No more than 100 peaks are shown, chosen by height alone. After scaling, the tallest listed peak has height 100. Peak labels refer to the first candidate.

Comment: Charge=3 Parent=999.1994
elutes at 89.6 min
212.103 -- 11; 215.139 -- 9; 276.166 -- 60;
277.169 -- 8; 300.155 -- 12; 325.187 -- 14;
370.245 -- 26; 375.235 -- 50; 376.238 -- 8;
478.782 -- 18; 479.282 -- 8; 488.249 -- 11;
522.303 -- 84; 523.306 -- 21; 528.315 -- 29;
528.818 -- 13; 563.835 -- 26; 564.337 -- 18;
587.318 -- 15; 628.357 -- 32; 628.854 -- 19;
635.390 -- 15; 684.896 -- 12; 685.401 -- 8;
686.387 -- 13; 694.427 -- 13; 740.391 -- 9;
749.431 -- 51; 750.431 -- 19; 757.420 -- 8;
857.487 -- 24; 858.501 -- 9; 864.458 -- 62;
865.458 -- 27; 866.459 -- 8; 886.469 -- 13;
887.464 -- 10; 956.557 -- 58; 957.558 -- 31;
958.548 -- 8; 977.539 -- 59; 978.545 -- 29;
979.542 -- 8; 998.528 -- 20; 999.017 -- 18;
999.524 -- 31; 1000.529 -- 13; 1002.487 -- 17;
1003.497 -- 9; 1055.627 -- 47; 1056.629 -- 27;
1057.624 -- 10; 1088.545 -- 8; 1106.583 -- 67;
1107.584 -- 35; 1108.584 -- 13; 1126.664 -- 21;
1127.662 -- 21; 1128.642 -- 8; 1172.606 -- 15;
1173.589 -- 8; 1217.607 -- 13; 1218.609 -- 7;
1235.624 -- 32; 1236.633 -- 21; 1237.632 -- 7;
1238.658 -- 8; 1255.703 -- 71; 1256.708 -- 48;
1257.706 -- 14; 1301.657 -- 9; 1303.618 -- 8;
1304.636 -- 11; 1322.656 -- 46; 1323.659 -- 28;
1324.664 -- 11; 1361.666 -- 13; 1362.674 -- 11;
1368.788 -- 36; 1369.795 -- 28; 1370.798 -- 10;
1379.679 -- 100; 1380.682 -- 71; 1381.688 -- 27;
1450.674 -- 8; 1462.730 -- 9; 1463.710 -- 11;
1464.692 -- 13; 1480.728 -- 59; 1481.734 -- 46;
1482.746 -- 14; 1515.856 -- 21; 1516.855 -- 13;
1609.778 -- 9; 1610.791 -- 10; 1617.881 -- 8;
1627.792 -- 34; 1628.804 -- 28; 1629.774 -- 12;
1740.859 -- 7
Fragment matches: {"1379.68": "y12", "522.30": "y4", "1380.68": "y12 iso1", "1255.70": "b11", "1106.58": "y9", "864.46": "y7", "276.17": "y2", "977.54": "y8", "1480.73": "y13", "956.56": "b8", "749.43": "y6", "375.24": "y3", "1256.71": "b11 iso1", "1055.63": "b9", "1322.66": "y11", "1481.73": "y13 iso1", "1368.79": "b12", "1107.58": "y9 iso1", "1627.79": "y14", "628.36": "b11++", "1235.62": "y10", "957.56": "b8 iso1", "528.32": "b9++", "978.55": "y8 iso1", "1369.80": "b12 iso1", "1628.80": "y14 iso1", "1323.66": "y11 iso1", "865.46": "y7 iso1", "1381.69": "y12 iso2", "1056.63": "b9 iso1", "563.84": "b10++", "370.25": "b3", "857.49": "b7", "1236.63": "y10 iso1", "523.31": "y4 iso1", "1127.66": "b10 iso1", "1126.66": "b10", "1515.86": "b13", "750.43": "y6 iso1", "628.85": "b11++ iso1", "478.78": "b8++", "564.34": "b10++ iso1", "635.39": "y5", "587.32": "internal PNLYV", "1257.71": "b11 iso2", "325.19": "internal PNL", "1482.75": "y13 iso2", "528.82": "b9++ iso1", "1217.61": "y10-H2O", "1361.67": "y12-H2O", "1516.86": "b13 iso1", "694.43": "b6", "686.39": "internal PNLYVV", "1108.58": "y9 iso2", "684.90": "b12++", "300.16": "internal VAE", "488.25": "internal PNLY", "1362.67": "y12-H2O iso1", "212.10": "internal PN", "1304.64": "y11-H2O", "1463.71": "y13-NH3", "1324.66": "y11 iso2", "1610.79": "y14-H2O iso1", "1370.80": "b12 iso2", "1057.62": "b9 iso2", "1609.78": "y14-H2O", "277.17": "y2 iso1", "979.54": "y8 iso2", "376.24": "y3 iso1", "685.40": "b12++ iso1", "866.46": "y7 iso2", "479.28": "b8++ iso1", "1237.63": "y10 iso2", "1218.61": "y10-H2O iso1"}
Peptide: KLQPNLYVVAELFTGSEELDNIFVTR
How sure: 0.99
Other candidates: none
Molecular formula: C137H215N33O42; Calculated monoisotopic mass: 2994.5702 Da; Precursor error: +2.0 ppm; Matched intensity: 87%; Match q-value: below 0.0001; Residues the ladder does not order: K1-Q3, P4-L6, T25-R26

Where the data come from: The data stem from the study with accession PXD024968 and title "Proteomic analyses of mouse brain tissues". This one is from Mus musculus. Digestion: trypsin. Precursors were fragmented using HCD; instrument: Q Exactive HF.